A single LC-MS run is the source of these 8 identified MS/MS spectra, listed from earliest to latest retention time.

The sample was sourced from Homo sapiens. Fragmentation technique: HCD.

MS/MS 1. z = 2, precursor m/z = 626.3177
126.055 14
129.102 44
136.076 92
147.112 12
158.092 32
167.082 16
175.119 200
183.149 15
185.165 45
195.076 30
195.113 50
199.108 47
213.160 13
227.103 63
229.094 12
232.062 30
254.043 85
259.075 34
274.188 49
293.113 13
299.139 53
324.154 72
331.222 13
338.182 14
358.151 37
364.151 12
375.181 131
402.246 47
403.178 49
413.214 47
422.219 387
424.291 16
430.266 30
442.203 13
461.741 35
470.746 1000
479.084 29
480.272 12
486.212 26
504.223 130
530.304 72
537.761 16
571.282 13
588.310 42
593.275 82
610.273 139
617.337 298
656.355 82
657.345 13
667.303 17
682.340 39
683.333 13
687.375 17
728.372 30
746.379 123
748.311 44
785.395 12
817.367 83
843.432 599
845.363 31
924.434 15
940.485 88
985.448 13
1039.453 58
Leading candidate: [Gln->pyro-Glu]-QSLPPESQQVR
Confidence in the match: confident
PTMs: cyclisation to pyroglutamate on the N-terminus
Backbone bonds with an ion: 8 of 10
Annotation:
126.055 14 [?]
129.102 44 [?]
136.076 92 [?]
147.112 12 [?]
158.092 32 [y1-NH3+]
167.082 16 [?]
175.119 200 [y1+]
183.149 15 [?]
185.165 45 [?]
195.076 30 [?]
195.113 50 [int(PP)]
199.108 47 [int(PE-CO)]
213.160 13 [?]
227.103 63 [int(PE)]
229.094 12 [?]
232.062 30 [?]
254.043 85 [?]
259.075 34 [?]
274.188 49 [y2+]
293.113 13 [?]
299.139 53 [?]
324.154 72 [int(PPE)]
331.222 13 [?]
338.182 14 [?]
358.151 37 [?]
364.151 12 [?]
375.181 131 [?]
402.246 47 [y3+]
403.178 49 [?]
413.214 47 [y7-H2O++]
422.219 387 [y7++]
424.291 16 [?]
430.266 30 [?]
442.203 13 [?]
461.741 35 [y8-H2O++]
470.746 1000 [y8++]
479.084 29 [?]
480.272 12 [?]
486.212 26 [?]
504.223 130 [?]
530.304 72 [y4+]
537.761 16 [?]
571.282 13 [?]
588.310 42 [?]
593.275 82 [?]
610.273 139 [?]
617.337 298 [y5+]
656.355 82 [?]
657.345 13 [?]
667.303 17 [int(PPESQQ)]
682.340 39 [?]
683.333 13 [?]
687.375 17 [?]
728.372 30 [y6-H2O+]
746.379 123 [y6+]
748.311 44 [?]
785.395 12 [?]
817.367 83 [?]
843.432 599 [y7+]
845.363 31 [?]
924.434 15 [?]
940.485 88 [y8+]
985.448 13 [?]
1039.453 58 [?]

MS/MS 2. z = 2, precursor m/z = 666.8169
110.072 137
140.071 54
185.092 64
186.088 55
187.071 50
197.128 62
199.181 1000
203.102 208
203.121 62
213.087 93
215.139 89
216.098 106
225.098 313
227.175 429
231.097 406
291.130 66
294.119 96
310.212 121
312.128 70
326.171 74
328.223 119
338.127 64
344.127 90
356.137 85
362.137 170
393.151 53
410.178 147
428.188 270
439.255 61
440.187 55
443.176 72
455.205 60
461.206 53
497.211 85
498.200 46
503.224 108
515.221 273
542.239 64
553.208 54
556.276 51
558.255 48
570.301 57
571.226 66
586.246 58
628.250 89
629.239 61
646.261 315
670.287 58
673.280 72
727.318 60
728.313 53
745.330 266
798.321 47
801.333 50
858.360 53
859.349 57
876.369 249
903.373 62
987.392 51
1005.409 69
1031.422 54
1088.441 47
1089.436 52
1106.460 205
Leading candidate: LLTEMVMSHSQG
Confidence in the match: confident
PTMs: none
Backbone bonds with an ion: 8 of 11
Annotation:
110.072 137 [Imm-H]
140.071 54 [?]
185.092 64 [?]
186.088 55 [y2-H2O+]
187.071 50 [y2-NH3+]
197.128 62 [int(LT-H2O)]
199.181 1000 [a2+]
203.102 208 [int(TE-CO)]
203.121 62 [?]
213.087 93 [int(TE-H2O)]
215.139 89 [int(LT)]
216.098 106 [int(SQ)]
225.098 313 [int(SH)]
227.175 429 [b2+]
231.097 406 [int(TE)]
291.130 66 [y3+]
294.119 96 [int(SHS-H2O)]
310.212 121 [b3-H2O+]
312.128 70 [int(SHS)]
326.171 74 [?]
328.223 119 [b3+]
338.127 64 [int(MSH-H2O)]
344.127 90 [int(TEM-H2O)]
356.137 85 [int(MSH)]
362.137 170 [int(TEM)]
393.151 53 [?]
410.178 147 [y4-H2O+]
428.188 270 [y4+]
439.255 61 [b4-H2O+]
440.187 55 [int(SHSQ)]
443.176 72 [?]
455.205 60 [int(VMSH)]
461.206 53 [int(TEMV)]
497.211 85 [y5-H2O+]
498.200 46 [?]
503.224 108 [?]
515.221 273 [y5+]
542.239 64 [?]
553.208 54 [?]
556.276 51 [?]
558.255 48 [?]
570.301 57 [b5-H2O+]
571.226 66 [?]
586.246 58 [?]
628.250 89 [y6-H2O+]
629.239 61 [y6-NH3+]
646.261 315 [y6+]
670.287 58 [?]
673.280 72 [?]
727.318 60 [y7-H2O+]
728.313 53 [?]
745.330 266 [y7+]
798.321 47 [?]
801.333 50 [?]
858.360 53 [y8-H2O+]
859.349 57 [y8-NH3+]
876.369 249 [y8+]
903.373 62 [?]
987.392 51 [?]
1005.409 69 [y9+]
1031.422 54 [?]
1088.441 47 [y10-H2O+]
1089.436 52 [y10-NH3+]
1106.460 205 [y10+]

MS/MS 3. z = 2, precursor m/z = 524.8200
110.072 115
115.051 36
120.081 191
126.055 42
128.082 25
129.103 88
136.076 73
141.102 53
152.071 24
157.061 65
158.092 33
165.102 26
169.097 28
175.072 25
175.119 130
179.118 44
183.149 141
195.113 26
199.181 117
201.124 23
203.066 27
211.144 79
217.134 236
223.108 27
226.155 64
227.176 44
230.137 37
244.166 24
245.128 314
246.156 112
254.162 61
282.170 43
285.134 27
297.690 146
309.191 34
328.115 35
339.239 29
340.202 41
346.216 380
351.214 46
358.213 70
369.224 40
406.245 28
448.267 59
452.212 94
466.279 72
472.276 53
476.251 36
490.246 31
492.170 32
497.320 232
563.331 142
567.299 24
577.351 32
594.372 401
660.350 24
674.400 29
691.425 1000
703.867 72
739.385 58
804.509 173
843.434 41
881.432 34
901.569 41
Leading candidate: FPLPPPRPK
Confidence in the match: confident
PTMs: none
Backbone bonds with an ion: 6 of 8
Annotation:
110.072 115 [?]
115.051 36 [?]
120.081 191 [Imm-F]
126.055 42 [?]
128.082 25 [?]
129.103 88 [y1-H2O+]
136.076 73 [?]
141.102 53 [?]
152.071 24 [?]
157.061 65 [?]
158.092 33 [?]
165.102 26 [?]
169.097 28 [?]
175.072 25 [?]
175.119 130 [?]
179.118 44 [?]
183.149 141 [int(PL-CO)]
195.113 26 [int(PP)]
199.181 117 [?]
201.124 23 [?]
203.066 27 [?]
211.144 79 [int(PL)]
217.134 236 [a2+]
223.108 27 [?]
226.155 64 [y2-H2O+]
227.176 44 [?]
230.137 37 [?]
244.166 24 [y2+]
245.128 314 [b2+]
246.156 112 [?]
254.162 61 [int(PR)]
282.170 43 [?]
285.134 27 [?]
297.690 146 [y5++]
309.191 34 [?]
328.115 35 [?]
339.239 29 [?]
340.202 41 [b3-H2O+]
346.216 380 [y6++]
351.214 46 [int(PPR)]
358.213 70 [b3+]
369.224 40 [?]
406.245 28 [?]
448.267 59 [int(PPPR)]
452.212 94 [?]
466.279 72 [?]
472.276 53 [?]
476.251 36 [?]
490.246 31 [?]
492.170 32 [?]
497.320 232 [y4+]
563.331 142 [?]
567.299 24 [?]
577.351 32 [y5-NH3+]
594.372 401 [y5+]
660.350 24 [?]
674.400 29 [y6-NH3+]
691.425 1000 [y6+]
703.867 72 [?]
739.385 58 [?]
804.509 173 [y7+]
843.434 41 [?]
881.432 34 [?]
901.569 41 [y8+]

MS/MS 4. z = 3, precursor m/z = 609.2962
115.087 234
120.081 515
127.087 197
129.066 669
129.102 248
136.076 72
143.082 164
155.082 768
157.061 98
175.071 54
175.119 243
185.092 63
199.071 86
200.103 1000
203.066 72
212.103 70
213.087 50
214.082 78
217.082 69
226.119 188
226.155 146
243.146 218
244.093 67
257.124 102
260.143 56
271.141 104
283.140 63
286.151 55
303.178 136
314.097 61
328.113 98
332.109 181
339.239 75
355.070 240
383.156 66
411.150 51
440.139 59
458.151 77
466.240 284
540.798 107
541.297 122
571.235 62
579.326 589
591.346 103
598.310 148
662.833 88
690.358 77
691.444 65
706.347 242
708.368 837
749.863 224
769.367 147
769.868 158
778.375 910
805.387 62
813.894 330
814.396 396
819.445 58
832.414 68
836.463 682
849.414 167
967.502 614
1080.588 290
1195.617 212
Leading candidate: GAAAGSSEDLMKELYQR
Confidence in the match: confident
PTMs: none
Backbone bonds with an ion: 15 of 16
Annotation:
115.087 234 [int(AA-CO)]
120.081 515 [?]
127.087 197 [?]
129.066 669 [b2+]
129.102 248 [?]
136.076 72 [Imm-Y]
143.082 164 [int(AA)]
155.082 768 [?]
157.061 98 [int(SS-H2O)]
175.071 54 [int(SS)]
175.119 243 [y1+]
185.092 63 [?]
199.071 86 [int(SE-H2O)]
200.103 1000 [b3+]
203.066 72 [?]
212.103 70 [?]
213.087 50 [?]
214.082 78 [?]
217.082 69 [int(SE)]
226.119 188 [?]
226.155 146 [?]
243.146 218 [a4+]
244.093 67 [?]
257.124 102 [?]
260.143 56 [int(MK)]
271.141 104 [b4+]
283.140 63 [?]
286.151 55 [y2-NH3+]
303.178 136 [y2+]
314.097 61 [int(SED-H2O)]
328.113 98 [?]
332.109 181 [int(SED)]
339.239 75 [?]
355.070 240 [?]
383.156 66 [?]
411.150 51 [?]
440.139 59 [?]
458.151 77 [?]
466.240 284 [y3+]
540.798 107 [y8++]
541.297 122 [y8++ 13C]
571.235 62 [?]
579.326 589 [y4+]
591.346 103 [?]
598.310 148 [y9++]
662.833 88 [y10++]
690.358 77 [y5-H2O+]
691.444 65 [?]
706.347 242 [y11++]
708.368 837 [y5+]
749.863 224 [y12++]
769.367 147 [y13-H2O++]
769.868 158 [y13-NH3++]
778.375 910 [y13++]
805.387 62 [y14-NH3++]
813.894 330 [y14++]
814.396 396 [y14++ 13C]
819.445 58 [?]
832.414 68 [?]
836.463 682 [y6+]
849.414 167 [y15++]
967.502 614 [y7+]
1080.588 290 [y8+]
1195.617 212 [y9+]

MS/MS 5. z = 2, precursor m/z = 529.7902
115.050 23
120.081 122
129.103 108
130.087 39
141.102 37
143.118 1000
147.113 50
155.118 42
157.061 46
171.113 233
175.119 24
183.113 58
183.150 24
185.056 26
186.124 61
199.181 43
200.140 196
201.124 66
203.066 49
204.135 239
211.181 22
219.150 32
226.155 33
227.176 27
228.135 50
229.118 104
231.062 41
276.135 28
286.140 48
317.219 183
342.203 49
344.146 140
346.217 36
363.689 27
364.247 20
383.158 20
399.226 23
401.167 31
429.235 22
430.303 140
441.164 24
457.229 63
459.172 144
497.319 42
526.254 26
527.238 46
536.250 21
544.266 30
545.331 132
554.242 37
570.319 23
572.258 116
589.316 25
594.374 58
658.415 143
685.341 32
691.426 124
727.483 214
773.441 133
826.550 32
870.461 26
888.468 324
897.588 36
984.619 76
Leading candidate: GLDDLDLLGK
Confidence in the match: confident
PTMs: none
Backbone bonds with an ion: 8 of 9
Annotation:
115.050 23 [?]
120.081 122 [?]
129.103 108 [y1-H2O+]
130.087 39 [y1-NH3+]
141.102 37 [?]
143.118 1000 [a2+]
147.113 50 [y1+]
155.118 42 [?]
157.061 46 [?]
171.113 233 [b2+]
175.119 24 [?]
183.113 58 [?]
183.150 24 [?]
185.056 26 [?]
186.124 61 [y2-H2O+]
199.181 43 [int(LL-CO)]
200.140 196 [?]
201.124 66 [int(LD-CO)]
203.066 49 [int(DD-CO)]
204.135 239 [y2+]
211.181 22 [?]
219.150 32 [?]
226.155 33 [?]
227.176 27 [int(LL)]
228.135 50 [?]
229.118 104 [int(LD)]
231.062 41 [int(DD)]
276.135 28 [?]
286.140 48 [b3+]
317.219 183 [y3+]
342.203 49 [int(LDL)]
344.146 140 [int(LDD)]
346.217 36 [?]
363.689 27 [?]
364.247 20 [?]
383.158 20 [b4-H2O+]
399.226 23 [int(DLLG)]
401.167 31 [b4+]
429.235 22 [?]
430.303 140 [y4+]
441.164 24 [?]
457.229 63 [int(LDDL)]
459.172 144 [int(DDLD)]
497.319 42 [?]
526.254 26 [?]
527.238 46 [?]
536.250 21 [?]
544.266 30 [?]
545.331 132 [y5+]
554.242 37 [?]
570.319 23 [?]
572.258 116 [?]
589.316 25 [?]
594.374 58 [?]
658.415 143 [y6+]
685.341 32 [?]
691.426 124 [?]
727.483 214 [?]
773.441 133 [y7+]
826.550 32 [?]
870.461 26 [y8-H2O+]
888.468 324 [y8+]
897.588 36 [?]
984.619 76 [?]

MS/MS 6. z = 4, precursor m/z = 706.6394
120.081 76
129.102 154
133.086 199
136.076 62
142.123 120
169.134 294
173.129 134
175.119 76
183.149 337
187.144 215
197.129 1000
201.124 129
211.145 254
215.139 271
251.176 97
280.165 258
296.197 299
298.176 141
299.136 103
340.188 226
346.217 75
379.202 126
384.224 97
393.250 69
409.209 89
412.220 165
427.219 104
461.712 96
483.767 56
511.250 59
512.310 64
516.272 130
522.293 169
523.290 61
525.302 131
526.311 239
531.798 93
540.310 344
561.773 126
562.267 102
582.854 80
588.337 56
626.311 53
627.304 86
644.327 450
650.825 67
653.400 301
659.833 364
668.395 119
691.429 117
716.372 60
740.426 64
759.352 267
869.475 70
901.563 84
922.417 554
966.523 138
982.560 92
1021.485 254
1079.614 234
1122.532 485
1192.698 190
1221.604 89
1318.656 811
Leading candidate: ITVPLESIKPSNILPVTVYDQHGFR
Confidence in the match: confident
PTMs: none
Backbone bonds with an ion: 12 of 24
Annotation:
120.081 76 [Imm-F]
129.102 154 [?]
133.086 199 [?]
136.076 62 [Imm-Y]
142.123 120 [?]
169.134 294 [?]
173.129 134 [int(TV-CO)]
175.119 76 [y1+]
183.149 337 [int(PL-CO)]
187.144 215 [a2+]
197.129 1000 [b2-H2O+]
201.124 129 [int(TV)]
211.145 254 [int(PL)]
215.139 271 [b2+]
251.176 97 [?]
280.165 258 [int(TVP-H2O)]
296.197 299 [b3-H2O+]
298.176 141 [int(TVP)]
299.136 103 [int(PSN)]
340.188 226 [int(PLE)]
346.217 75 [?]
379.202 126 [?]
384.224 97 [?]
393.250 69 [b4-H2O+]
409.209 89 [?]
412.220 165 [int(PSNI)]
427.219 104 [int(PLES)]
461.712 96 [y7++]
483.767 56 [?]
511.250 59 [y8++]
512.310 64 [?]
516.272 130 [y4+]
522.293 169 [?]
523.290 61 [?]
525.302 131 [int(PSNIL)]
526.311 239 [?]
531.798 93 [?]
540.310 344 [?]
561.773 126 [y9++]
562.267 102 [?]
582.854 80 [?]
588.337 56 [?]
626.311 53 [?]
627.304 86 [y5-NH3+]
644.327 450 [y5+]
650.825 67 [y11-H2O++]
653.400 301 [?]
659.833 364 [y11++]
668.395 119 [int(PLESIK)]
691.429 117 [?]
716.372 60 [y12++]
740.426 64 [b7+]
759.352 267 [y6+]
869.475 70 [?]
901.563 84 [?]
922.417 554 [y7+]
966.523 138 [?]
982.560 92 [?]
1021.485 254 [y8+]
1079.614 234 [?]
1122.532 485 [y9+]
1192.698 190 [?]
1221.604 89 [y10+]
1318.656 811 [y11+]

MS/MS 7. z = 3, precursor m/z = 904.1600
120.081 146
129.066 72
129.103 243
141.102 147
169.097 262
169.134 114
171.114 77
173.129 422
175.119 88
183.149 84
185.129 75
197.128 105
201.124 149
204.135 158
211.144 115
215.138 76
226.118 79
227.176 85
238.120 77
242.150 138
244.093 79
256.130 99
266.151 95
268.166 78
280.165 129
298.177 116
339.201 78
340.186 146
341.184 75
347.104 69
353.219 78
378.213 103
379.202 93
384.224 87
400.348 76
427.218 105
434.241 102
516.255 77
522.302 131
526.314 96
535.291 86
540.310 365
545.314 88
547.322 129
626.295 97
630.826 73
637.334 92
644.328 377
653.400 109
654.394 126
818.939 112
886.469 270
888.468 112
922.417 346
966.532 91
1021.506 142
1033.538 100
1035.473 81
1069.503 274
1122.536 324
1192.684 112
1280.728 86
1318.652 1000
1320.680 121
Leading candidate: TVPLESIKPSNILPVTVYDQHGFR
Confidence in the match: probable
PTMs: none
Backbone bonds with an ion: 8 of 23
Annotation:
120.081 146 [Imm-F]
129.066 72 [?]
129.103 243 [?]
141.102 147 [?]
169.097 262 [?]
169.134 114 [?]
171.114 77 [?]
173.129 422 [a2+]
175.119 88 [y1+]
183.149 84 [?]
185.129 75 [?]
197.128 105 [?]
201.124 149 [b2+]
204.135 158 [?]
211.144 115 [?]
215.138 76 [?]
226.118 79 [?]
227.176 85 [?]
238.120 77 [?]
242.150 138 [?]
244.093 79 [?]
256.130 99 [?]
266.151 95 [?]
268.166 78 [?]
280.165 129 [b3-H2O+]
298.177 116 [b3+]
339.201 78 [?]
340.186 146 [int(PLE)]
341.184 75 [?]
347.104 69 [?]
353.219 78 [?]
378.213 103 [?]
379.202 93 [?]
384.224 87 [?]
400.348 76 [?]
427.218 105 [int(PLES)]
434.241 102 [?]
516.255 77 [?]
522.302 131 [?]
526.314 96 [?]
535.291 86 [?]
540.310 365 [b5+]
545.314 88 [?]
547.322 129 [?]
626.295 97 [?]
630.826 73 [?]
637.334 92 [?]
644.328 377 [y5+]
653.400 109 [?]
654.394 126 [?]
818.939 112 [?]
886.469 270 [?]
888.468 112 [?]
922.417 346 [y7+]
966.532 91 [?]
1021.506 142 [?]
1033.538 100 [?]
1035.473 81 [?]
1069.503 274 [?]
1122.536 324 [y9+]
1192.684 112 [?]
1280.728 86 [?]
1318.652 1000 [y11+]
1320.680 121 [?]

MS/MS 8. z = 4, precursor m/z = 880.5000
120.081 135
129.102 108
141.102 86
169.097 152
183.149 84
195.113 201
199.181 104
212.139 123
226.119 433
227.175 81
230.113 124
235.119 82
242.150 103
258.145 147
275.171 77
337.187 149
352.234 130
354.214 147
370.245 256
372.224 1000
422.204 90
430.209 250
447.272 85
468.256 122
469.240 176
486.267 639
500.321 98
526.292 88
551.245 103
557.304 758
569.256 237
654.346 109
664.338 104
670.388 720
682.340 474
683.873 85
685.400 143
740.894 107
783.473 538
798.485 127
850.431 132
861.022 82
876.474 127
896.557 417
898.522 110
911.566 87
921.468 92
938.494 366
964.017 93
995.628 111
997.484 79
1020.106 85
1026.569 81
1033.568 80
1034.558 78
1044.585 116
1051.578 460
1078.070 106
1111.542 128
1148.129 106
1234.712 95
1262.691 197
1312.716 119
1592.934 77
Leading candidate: KLQPPSGTELPAFNPIVHPSAITQVLLLANPQK
Confidence in the match: probable
PTMs: none
Backbone bonds with an ion: 15 of 32
Annotation:
120.081 135 [Imm-F]
129.102 108 [y1-H2O+]
141.102 86 [int(PA-CO)]
169.097 152 [int(PA)]
183.149 84 [?]
195.113 201 [int(PP)]
199.181 104 [int(LL-CO)]
212.139 123 [?]
226.119 433 [int(QP)]
227.175 81 [int(LL)]
230.113 124 [int(TQ)]
235.119 82 [int(HP)]
242.150 103 [int(LQ)]
258.145 147 [y2-NH3+]
275.171 77 [y2+]
337.187 149 [?]
352.234 130 [b3-H2O+]
354.214 147 [y3-H2O+]
370.245 256 [b3+]
372.224 1000 [y3+]
422.204 90 [?]
430.209 250 [int(PAFN)]
447.272 85 [int(PIVH)]
468.256 122 [y4-H2O+]
469.240 176 [y4-NH3+]
486.267 639 [y4+]
500.321 98 [?]
526.292 88 [b10++]
551.245 103 [?]
557.304 758 [y5+]
569.256 237 [int(PPSGTE)]
654.346 109 [?]
664.338 104 [?]
670.388 720 [y6+]
682.340 474 [?]
683.873 85 [b13++]
685.400 143 [?]
740.894 107 [b14++]
783.473 538 [y7+]
798.485 127 [?]
850.431 132 [?]
861.022 82 [?]
876.474 127 [?]
896.557 417 [y8+]
898.522 110 [?]
911.566 87 [?]
921.468 92 [b9-NH3+]
938.494 366 [b9+]
964.017 93 [b18++]
995.628 111 [y9+]
997.484 79 [?]
1020.106 85 [y19++]
1026.569 81 [?]
1033.568 80 [b10-H2O+]
1034.558 78 [b10-NH3+]
1044.585 116 [?]
1051.578 460 [b10+]
1078.070 106 [?]
1111.542 128 [?]
1148.129 106 [b22++]
1234.712 95 [y23++]
1262.691 197 [b24++]
1312.716 119 [?]
1592.934 77 [y15+]